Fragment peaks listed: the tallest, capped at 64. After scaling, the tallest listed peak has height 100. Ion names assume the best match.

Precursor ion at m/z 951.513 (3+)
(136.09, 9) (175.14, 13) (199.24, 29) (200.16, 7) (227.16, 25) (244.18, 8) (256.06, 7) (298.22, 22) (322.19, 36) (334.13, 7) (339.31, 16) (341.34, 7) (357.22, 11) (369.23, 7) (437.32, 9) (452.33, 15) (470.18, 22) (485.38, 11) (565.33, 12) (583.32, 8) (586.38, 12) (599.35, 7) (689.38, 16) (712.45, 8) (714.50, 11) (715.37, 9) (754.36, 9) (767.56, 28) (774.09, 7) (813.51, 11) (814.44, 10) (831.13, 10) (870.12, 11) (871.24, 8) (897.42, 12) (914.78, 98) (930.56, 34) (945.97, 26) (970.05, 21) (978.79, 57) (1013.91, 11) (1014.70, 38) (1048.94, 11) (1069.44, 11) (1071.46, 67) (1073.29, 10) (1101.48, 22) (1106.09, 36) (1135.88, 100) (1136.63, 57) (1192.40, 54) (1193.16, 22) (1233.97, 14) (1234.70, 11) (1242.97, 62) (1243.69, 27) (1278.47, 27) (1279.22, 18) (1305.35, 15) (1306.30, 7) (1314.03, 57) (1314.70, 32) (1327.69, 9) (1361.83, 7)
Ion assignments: y1 175.14 | y2 322.19 | y3 437.32 | y16++ 914.78 | y17++ 978.79 | y18++ 1013.91 | y19++ 1071.46 | y19+++ 714.50 | y20++ 1135.88 | y21++ 1192.40 | y22++ 1242.97 | y23++ 1278.47 | y24++ 1314.03 | b2 227.16 | b3 298.22 | b4 369.23 | b5 470.18 | b6 583.32 | b7 712.45 | b9 897.42 | b5-H2O 452.33 | b6-H2O 565.33 | a2 199.24 | a4 341.34
Rank 1: IIAATIENAQPILQIDNARLAADDFR
Probability: 0.90
Formula: C125H206N36O40; Theoretical neutral mass: 2851.5192 Da; Bonds covered: 12 of 25; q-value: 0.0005; From protein: Keratin, type I cytoskeletal 16 (KRT16, P08779); Order not fixed by the main ion series: P11-D23

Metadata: Sample source (organism): Homo sapiens. Experimental condition: strain: MDA-MB-231; material: cell lysate; treatment: plated on fibrillar type I collagen; time: 90 min on collagen; extract: anti-GFP immunoprecipitation (GFP-Trap), on-bead digest. Proteolysis was carried out with trypsin. Precursors were fragmented using HCD; instrument: Orbitrap Fusion. Fragment masses are of low resolution, good to about 0.5 m/z.